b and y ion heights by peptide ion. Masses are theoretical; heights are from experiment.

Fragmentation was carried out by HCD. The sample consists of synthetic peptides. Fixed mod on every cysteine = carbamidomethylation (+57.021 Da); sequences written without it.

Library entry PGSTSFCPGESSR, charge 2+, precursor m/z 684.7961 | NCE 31
155.081  23.9 b2+
175.119  4.4 y1+
242.114  23.7 b3+
262.151  2.5 y2+
343.161  9.5 b4+
349.183  12.2 y3+
396.669  2.9 y7++
430.193  6.2 b5+
478.226  2.3 y4+
535.247  6.0 y5+
577.262  4.4 b6+
632.300  100.0 y6+
737.292  6.1 b7+
792.331  63.7 y7+
939.399  52.0 y8+
1020.409  2.3 b10+
1026.431  54.2 y9+
1127.479  21.9 y10+
1214.511  21.9 y11+
1271.532  33.1 y12+

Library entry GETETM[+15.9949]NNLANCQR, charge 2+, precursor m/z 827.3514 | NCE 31
175.119  14.6 y1+
187.071  15.5 b2+
288.119  15.9 b3+
303.178  14.5 y2+
417.162  4.1 b4+
463.208  33.7 y3+
518.209  6.6 b5+
568.750  0.9 y9++
577.251  65.5 y4+
619.274  7.1 y10++
648.288  100.0 y5+
665.245  2.2 b6+
761.372  44.8 y6+
875.415  35.5 y7+
893.331  1.0 b8+
989.458  51.6 y8+
1006.415  2.4 b9+
1077.452  1.1 b10+
1136.494  19.0 y9+
1237.541  21.3 y10+
1366.584  3.7 y11+
1467.631  1.0 y12+

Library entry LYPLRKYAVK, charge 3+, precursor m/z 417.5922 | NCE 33
147.113  45.2 y1+
246.181  11.4 y2+
277.155  6.5 b2+
317.218  4.9 y3+
382.742  1.1 y6++
439.285  6.3 y7++
480.282  1.5 y4+
487.811  100.0 y8++
552.832  2.4 b9++
569.343  12.0 y9++
608.377  1.9 y5+
764.478  1.7 y6+
877.562  2.2 y7+

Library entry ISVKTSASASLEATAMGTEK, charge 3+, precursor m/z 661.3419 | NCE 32
147.113  65.9 y1+
201.123  37.6 b2+
276.155  10.8 y2+
377.203  18.2 y3+
423.240  12.3 b9++
434.225  45.5 y4+
466.756  16.5 b10++
565.265  42.5 y5+
587.819  16.8 b12++
623.338  16.1 b13++
636.302  53.0 y6+
737.350  65.7 y7+
774.436  24.7 b8+
808.387  100.0 y8+
845.473  35.0 b9+
918.456  14.5 b19++
932.505  40.1 b10+
937.430  89.4 y9+

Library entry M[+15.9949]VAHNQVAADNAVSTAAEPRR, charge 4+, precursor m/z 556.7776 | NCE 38
175.119  53.7 y1+
214.640  15.3 y3++
247.111  11.5 b2+
285.129  7.2 b5++
314.680  3.0 y5++
318.148  9.3 b3+
349.158  70.5 b6++
350.198  9.7 y6++
353.196  3.6 y10+++
391.211  12.6 y11+++
398.692  12.9 b7++
400.722  13.9 y7++
428.273  61.5 y3+
434.211  5.8 b8++
444.238  80.0 y8++
453.232  1.6 y13+++
455.207  14.6 b4+
493.773  77.1 y9++
527.243  1.6 b10++
529.291  49.3 y10++
557.315  12.2 y4+
569.250  21.8 b5+
586.313  100.0 y11++
619.783  2.7 b12++
628.353  9.5 y5+
636.321  2.9 y18+++
643.826  53.7 y12++
669.317  6.4 b13++
679.345  72.5 y13++
697.309  79.2 b6+
699.390  7.8 y6+
714.863  87.9 y14++
764.397  16.5 y15++
796.377  16.8 b7+
800.437  9.8 y7+
828.427  4.5 y16++
867.414  11.2 b8+
885.448  5.7 y17++
887.469  25.0 y8+
938.451  3.2 b9+
986.538  7.7 y9+
989.496  2.1 y19++
1053.478  3.3 b10+
1057.575  2.3 y10+
1238.558  1.5 b12+

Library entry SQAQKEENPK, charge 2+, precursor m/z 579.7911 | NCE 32
147.113  20.0 y1+
216.098  95.7 b2+
244.166  78.9 y2+
287.135  34.6 b3+
358.208  22.8 y3+
415.194  9.3 b4+
472.246  45.5 y8++
487.251  20.3 y4+
616.294  37.6 y5+
672.331  10.6 b6+
744.389  51.4 y6+
801.374  12.8 b7+
872.447  31.2 y7+
915.417  36.2 b8+
943.484  100.0 y8+

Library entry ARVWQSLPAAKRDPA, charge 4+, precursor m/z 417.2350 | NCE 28
187.108  4.3 y2+
228.146  10.7 b2+
257.150  10.3 b4++
321.180  3.9 b5++
327.214  19.2 b3+
329.188  2.0 y6++
364.696  4.9 b6++
413.233  100.0 y8++
469.764  12.3 b8++
469.775  12.3 y9++
513.291  47.9 y10++
513.293  47.9 b4+
532.299  8.0 y14+++
577.320  7.7 y11++
641.352  4.7 b5+
657.368  9.4 y6+
728.384  15.3 b6+
728.405  15.3 y7+
825.458  17.5 y8+

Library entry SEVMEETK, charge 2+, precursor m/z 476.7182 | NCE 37
147.113  28.2 y1+
217.082  100.0 b2+
248.160  63.7 y2+
316.150  8.6 b3+
377.203  19.5 y3+
506.246  32.6 y4+
637.286  53.3 y5+
736.355  37.8 y6+
865.397  0.9 y7+

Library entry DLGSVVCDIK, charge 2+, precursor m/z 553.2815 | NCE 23
147.113  4.8 y1+
229.118  42.0 b2+
260.197  4.4 y2+
286.140  10.2 b3+
367.199  2.5 y6++
373.172  11.7 b4+
375.224  2.4 y3+
410.715  0.5 y7++
439.226  7.5 y8++
472.240  4.9 b5+
495.768  2.1 y9++
535.254  13.7 y4+
571.309  3.4 b6+
634.323  34.7 y5+
731.339  1.5 b7+
733.391  20.2 y6+
820.423  15.1 y7+
846.366  1.6 b8+
877.445  100.0 y8+
959.450  1.8 b9+

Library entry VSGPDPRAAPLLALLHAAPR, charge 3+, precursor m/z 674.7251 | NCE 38
175.119  17.6 y1+
187.108  6.9 b2+
272.172  12.5 y2+
276.156  58.7 y5++
332.698  15.8 y6++
343.209  20.6 y3+
389.240  3.8 y7++
414.246  76.1 y4+
424.759  4.9 y8++
426.222  6.7 b9++
456.209  2.8 b5+
474.749  13.5 b10++
531.291  18.0 b11++
551.305  100.0 y5+
587.833  15.3 b12++
623.351  10.4 b13++
664.389  57.9 y6+
709.363  2.9 b7+
777.473  32.0 y7+
783.983  70.2 y15++
848.510  37.5 y8+
851.437  18.3 b9+
918.534  6.0 y18++
961.594  12.3 y9+
962.050  10.8 y19++
1061.574  38.1 b11+
1174.658  5.9 b12+
1245.695  16.0 b13+
1313.805  3.0 y13+
1358.779  6.7 b14+
1471.863  4.4 b15+

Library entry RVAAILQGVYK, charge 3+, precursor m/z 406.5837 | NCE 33
147.113  21.8 y1+
256.171  1.8 b5++
256.177  1.8 b2+
310.176  40.6 y2+
312.713  0.9 b6++
327.214  11.9 b3+
398.251  100.0 b4+
409.245  2.8 y3+
466.266  27.7 y4+
511.335  93.2 b5+
594.325  15.6 y5+
624.419  14.0 b6+
707.409  12.2 y6+
809.499  1.7 b8+

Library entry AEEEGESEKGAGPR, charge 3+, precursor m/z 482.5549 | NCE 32
175.119  5.5 y1+
201.087  55.8 b2+
272.172  7.1 y2+
293.177  8.9 y6++
329.193  19.4 y3+
330.130  6.8 b3+
357.698  3.0 y7++
400.230  9.7 y4+
401.214  37.5 y8++
457.252  60.1 y5+
465.736  12.5 y9++
494.246  100.0 y10++
558.768  66.6 y11++
585.347  23.6 y6+
623.289  91.3 y12++
687.810  15.8 y13++
714.389  10.1 y7+
801.421  31.5 y8+
987.485  18.3 y10+